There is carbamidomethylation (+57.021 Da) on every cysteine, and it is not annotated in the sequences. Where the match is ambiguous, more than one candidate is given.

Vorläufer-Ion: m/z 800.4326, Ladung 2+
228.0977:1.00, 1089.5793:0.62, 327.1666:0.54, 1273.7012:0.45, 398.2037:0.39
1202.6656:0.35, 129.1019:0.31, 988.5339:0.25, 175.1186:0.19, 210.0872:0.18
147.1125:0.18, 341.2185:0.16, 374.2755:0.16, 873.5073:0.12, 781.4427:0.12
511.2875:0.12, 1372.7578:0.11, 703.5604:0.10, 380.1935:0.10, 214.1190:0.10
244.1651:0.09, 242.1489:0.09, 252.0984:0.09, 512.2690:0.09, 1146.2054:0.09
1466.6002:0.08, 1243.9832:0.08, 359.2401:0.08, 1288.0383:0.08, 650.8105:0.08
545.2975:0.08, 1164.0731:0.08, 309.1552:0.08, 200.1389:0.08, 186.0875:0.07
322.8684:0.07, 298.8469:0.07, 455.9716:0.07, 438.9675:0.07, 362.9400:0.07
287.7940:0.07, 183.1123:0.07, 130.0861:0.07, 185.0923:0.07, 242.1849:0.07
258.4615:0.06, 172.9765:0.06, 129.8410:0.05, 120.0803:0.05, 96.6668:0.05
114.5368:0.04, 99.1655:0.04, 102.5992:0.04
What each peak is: 147.11 [y1] | 374.28 [y3] | 873.51 [y8] | 988.53 [y9] | 1089.58 [y10] | 545.30 [y10 2+] | 1202.67 [y11] | 1273.70 [y12] | 1372.76 [y13] | 228.10 [b2] | 327.17 [b3] | 398.20 [b4] | 511.29 [b5] | 129.10 [y1-H2O] | 130.09 [y1-NH3] | 210.09 [b2-H2O] | 309.16 [b3-H2O] | 380.19 [b4-H2O] | 214.12 [internal NV]
Proposed sequence: [+42.0106]-ANVALTDGEIAEKVK (confidence 0.80)

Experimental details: The analysed material came from Prevotella intermedia ATCC 25611 = DSM 20706. Recorded for this sample: strain: ATCC 25611; medium: brain-heart infusion and tryptic soy broth with hemin, vitamin K and cysteine; time: 24 h growth. Cleaved with trypsin. The instrument was Orbitrap Fusion Lumos.